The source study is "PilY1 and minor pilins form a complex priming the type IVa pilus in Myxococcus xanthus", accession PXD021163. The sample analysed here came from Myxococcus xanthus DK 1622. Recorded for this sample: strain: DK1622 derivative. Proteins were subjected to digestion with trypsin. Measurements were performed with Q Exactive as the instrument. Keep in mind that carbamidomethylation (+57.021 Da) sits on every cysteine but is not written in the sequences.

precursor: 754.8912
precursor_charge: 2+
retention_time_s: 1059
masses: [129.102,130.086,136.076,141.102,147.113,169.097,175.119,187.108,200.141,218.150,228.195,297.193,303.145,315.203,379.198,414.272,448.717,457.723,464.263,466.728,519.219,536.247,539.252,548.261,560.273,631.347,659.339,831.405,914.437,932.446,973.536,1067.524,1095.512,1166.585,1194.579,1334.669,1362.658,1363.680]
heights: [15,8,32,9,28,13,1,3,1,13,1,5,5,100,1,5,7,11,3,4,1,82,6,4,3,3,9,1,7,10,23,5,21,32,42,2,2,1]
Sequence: YRTDPPTTYVPAK - near certain, 99%
Elemental formula: C69H105N17O21
Error: +0.5 ppm
Backbone bonds with an ion: 7 of 12
Protein: Uncharacterized protein (MXAN_2595, Q1D959)
Order not shown by the fragments: Y1-D4, P5-T7
Fragment ions: 129.10: y1-H2O+, 130.09: y1-NH3+, 136.08: imm. Y, 141.10: int. PA-CO, 147.11: y1+, 169.10: int. PA, 200.14: y2-H2O+, 218.15: y2+, 297.19: y3-H2O+, 303.15: b2-NH3+, 315.20: y3+, 414.27: y4+, 457.72: b8-H2O++, 466.73: b8++, 519.22: b4-NH3+, 536.25: b4+, 539.25: b9-H2O++, 548.26: b9++, 560.27: int. PPTTY, 659.34: int. PPTTYV, 831.41: b7+, 914.44: b8-H2O+, 932.45: b8+, 973.54: y9+, 1095.51: b9+, 1166.59: a10+, 1194.58: b10+, 1334.67: a12+, 1362.66: b12+